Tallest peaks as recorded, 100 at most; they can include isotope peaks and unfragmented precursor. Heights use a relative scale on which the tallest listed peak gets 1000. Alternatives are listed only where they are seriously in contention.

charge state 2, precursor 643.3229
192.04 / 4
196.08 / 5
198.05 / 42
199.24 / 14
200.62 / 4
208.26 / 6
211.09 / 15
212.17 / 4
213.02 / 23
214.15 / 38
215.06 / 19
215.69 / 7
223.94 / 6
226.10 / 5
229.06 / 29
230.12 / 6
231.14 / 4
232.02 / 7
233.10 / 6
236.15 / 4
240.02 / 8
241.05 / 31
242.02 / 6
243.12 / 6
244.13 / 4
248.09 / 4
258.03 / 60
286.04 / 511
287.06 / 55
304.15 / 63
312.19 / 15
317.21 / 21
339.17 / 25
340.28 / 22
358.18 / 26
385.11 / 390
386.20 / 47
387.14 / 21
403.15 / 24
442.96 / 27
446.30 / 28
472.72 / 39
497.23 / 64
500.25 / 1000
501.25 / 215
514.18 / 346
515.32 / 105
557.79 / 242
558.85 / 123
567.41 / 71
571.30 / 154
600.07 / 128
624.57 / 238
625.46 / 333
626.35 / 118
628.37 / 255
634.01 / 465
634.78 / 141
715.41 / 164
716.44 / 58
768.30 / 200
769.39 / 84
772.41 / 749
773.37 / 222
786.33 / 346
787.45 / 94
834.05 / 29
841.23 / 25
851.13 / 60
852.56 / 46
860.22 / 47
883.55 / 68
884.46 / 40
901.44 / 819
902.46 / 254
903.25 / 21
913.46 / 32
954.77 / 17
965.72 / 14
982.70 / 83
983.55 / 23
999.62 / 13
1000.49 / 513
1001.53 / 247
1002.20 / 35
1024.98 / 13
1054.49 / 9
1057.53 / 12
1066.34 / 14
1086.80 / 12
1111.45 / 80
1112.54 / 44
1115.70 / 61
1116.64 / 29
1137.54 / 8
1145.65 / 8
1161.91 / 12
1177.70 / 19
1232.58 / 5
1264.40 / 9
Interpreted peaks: 304.15 y(2) +ER | 403.15 y(3) +V | 500.25 y(4) +P | 628.37 y(5) +Q | 715.41 y(6) +S | 358.18 y(6)²⁺ | 772.41 y(7) +G | 901.44 y(8) +E | 1000.49 y(9) +V | 286.04 b(2) +(cam)-LD | 385.11 b(3) +V | 514.18 b(4) +E | 571.30 b(5) +G | 786.33 b(7) +SQ | 1111.45 b(10) +PVE | 497.23 b(4)-NH3 | 768.30 b(7)-H2O | 634.01 precursor-H2O²⁺ | 501.25 y(4)+i | 515.32 b(4)+i | 716.44 y(6)+i | 769.39 b(7)-H2O+i | 773.37 y(7)+i | 787.45 b(7)+i | 902.46 y(8)+i | 1001.53 y(9)+i | 1112.54 b(10)+i
Sequence: (cam)-LDVEGSQPVER, likely, 80%; else LD(cam)VEGSQPVER, unlikely, 5%; else another sequence or form, unlikely, 15%
Same sequence; the site is what is uncertain.
Neutral mass: 1284.631 Da

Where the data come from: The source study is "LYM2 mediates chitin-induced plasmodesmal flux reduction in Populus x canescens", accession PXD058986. The sample is from Populus tremula x Populus alba. The study asks whether poplar LYM2 paralogs and PcLYM2-2 splice variants are made as proteins and bind chitin. Leaf protein extracts of soil-grown grey poplar were enriched on chitin magnetic beads, and the pull-downs were separated by SDS-PAGE, digested in-gel and analysed by LC-MS/MS; there is no control group. Experimental condition: strain: INRA 717-1B4; material: leaf; extract: chitin bead affinity pull-down, SDS-PAGE gel slice in-gel tryptic digest. The proteins had been digested by trypsin. Instrument: LTQ Orbitrap Velos. The fragment scans are low resolution (about ±0.5 m/z).